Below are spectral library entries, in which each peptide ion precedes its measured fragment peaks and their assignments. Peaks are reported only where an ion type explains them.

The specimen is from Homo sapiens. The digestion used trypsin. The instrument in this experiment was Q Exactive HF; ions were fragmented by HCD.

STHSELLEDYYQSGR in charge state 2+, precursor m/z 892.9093
1) 136.076: 28 = Imm-Y
2) 175.119: 36 = y1+
3) 308.135: 27 = b3-H2O+
4) 326.146: 43 = b3+
5) 542.220: 44 = b5+
6) 655.303: 32 = b6+
7) 773.356: 60 = y6+
8) 789.861: 35 = y13-H2O++
9) 798.866: 70 = y13++
10) 888.378: 44 = y7+
11) 1017.425: 69 = y8+
12) 1130.508: 80 = y9+
13) 1243.592: 54 = y10+
14) 1372.642: 54 = y11+
15) 1459.667: 100 = y12+
Confidence: secure